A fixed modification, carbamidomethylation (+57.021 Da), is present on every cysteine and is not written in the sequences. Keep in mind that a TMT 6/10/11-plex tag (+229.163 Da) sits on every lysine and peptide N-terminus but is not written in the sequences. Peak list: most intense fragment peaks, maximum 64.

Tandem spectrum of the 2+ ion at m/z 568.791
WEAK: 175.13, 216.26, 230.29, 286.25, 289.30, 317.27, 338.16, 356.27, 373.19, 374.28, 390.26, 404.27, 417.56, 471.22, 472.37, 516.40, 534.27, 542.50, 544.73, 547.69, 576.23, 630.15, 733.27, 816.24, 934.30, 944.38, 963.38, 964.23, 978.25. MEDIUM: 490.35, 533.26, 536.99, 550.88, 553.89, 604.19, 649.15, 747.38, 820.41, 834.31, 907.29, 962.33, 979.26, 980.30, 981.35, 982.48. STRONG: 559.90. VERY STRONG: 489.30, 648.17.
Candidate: SSEDVSQR
Match confidence: very high
Elemental formula: C42[13C]4H78N13[15N]O19; Cleavages seen: 7 of 7; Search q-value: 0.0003; From protein: MAP kinase-activating death domain protein (Madd, Q80U28); Position in protein: 1270-1277; Neutral mass: 1135.567 Da
Fragment annotation: y1 (175.13) | y3 (390.26) | y4 (489.30) | y5 (604.19) | y7 (820.41) | b1 (317.27) | b2 (404.27) | b3 (533.26) | b4 (648.17) | b5 (747.38) | b6 (834.31) | b7 (962.33) | y2-NH3 (286.25) | y3-NH3 (373.19) | b6-H2O (816.24) | b7-H2O (944.38) | p-H2O 2+ (559.90) | y4 13C (490.35) | b3 13C (534.27) | b4 13C (649.15) | b7 13C (963.38)

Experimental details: Organism(s): Mus musculus. Peptides were produced with trypsin as the protease. For these spectra the fragmentation method was CID. MS2 resolution: low (0.5 m/z tolerance).